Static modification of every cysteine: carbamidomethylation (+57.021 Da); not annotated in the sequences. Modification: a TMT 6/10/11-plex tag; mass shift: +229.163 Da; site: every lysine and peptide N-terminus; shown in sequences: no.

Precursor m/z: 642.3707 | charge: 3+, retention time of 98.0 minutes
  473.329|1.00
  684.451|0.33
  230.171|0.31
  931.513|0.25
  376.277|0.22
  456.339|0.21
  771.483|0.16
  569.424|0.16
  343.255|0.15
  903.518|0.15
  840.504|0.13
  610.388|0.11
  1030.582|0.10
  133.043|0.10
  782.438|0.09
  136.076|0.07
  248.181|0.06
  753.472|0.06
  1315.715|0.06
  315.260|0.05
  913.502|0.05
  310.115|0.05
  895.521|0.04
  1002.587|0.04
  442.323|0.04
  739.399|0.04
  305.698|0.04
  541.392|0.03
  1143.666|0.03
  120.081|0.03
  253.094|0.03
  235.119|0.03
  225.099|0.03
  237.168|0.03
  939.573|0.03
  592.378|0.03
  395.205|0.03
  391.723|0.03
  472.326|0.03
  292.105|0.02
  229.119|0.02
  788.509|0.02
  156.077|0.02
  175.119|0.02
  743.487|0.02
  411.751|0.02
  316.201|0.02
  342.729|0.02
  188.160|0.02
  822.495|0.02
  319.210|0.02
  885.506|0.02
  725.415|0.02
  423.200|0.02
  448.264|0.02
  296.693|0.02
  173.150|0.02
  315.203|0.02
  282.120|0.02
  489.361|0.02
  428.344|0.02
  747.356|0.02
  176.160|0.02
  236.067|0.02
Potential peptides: {"LLLDSCVIGDHPK": 0.99}
Molecular formula: C80[13C]8H147N19[15N]2O24S
Monoisotopic mass: 1924.0858 Da
Precursor error: +2.3 ppm
Bonds covered: 12 of 12
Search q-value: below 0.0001
Taxon: Mus musculus
Precursor neutral mass: 1924.090 Da
Peaks accounted for: 133.043 Imm-C(cam); 225.099 internal DH-CO; 229.119 internal LD; 230.171 cleaved tag; 235.119 internal HP; 237.168 y2^2; 253.094 internal DH; 305.698 y3^2; 310.115 internal GDH; 315.260 a1; 343.255 b1; 376.277 y1; 391.723 y5^2; 423.200 internal IGDH; 428.344 a2; 448.264 y6^2; 456.339 b2; 473.329 y2; 569.424 b3; 592.378 y3-H2O; 610.388 y3; 684.451 b4; 725.415 y4; 743.487 a5; 753.472 b5-H2O; 771.483 b5; 782.438 y5; 895.521 y6; 903.518 a6; 913.502 b6-H2O; 931.513 b6; 1002.587 a7; 1030.582 b7; 1143.666 b8; 1315.715 b10

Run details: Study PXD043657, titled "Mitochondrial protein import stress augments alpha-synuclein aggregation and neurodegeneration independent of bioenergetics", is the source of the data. Origin (species): Mus musculus. The sample: material: spinal cord, Triton X-100 insoluble fraction; extract: 0.5% Triton X-100 insoluble fraction. The enzyme used for digestion was trypsin. Acquired on Orbitrap Fusion Lumos.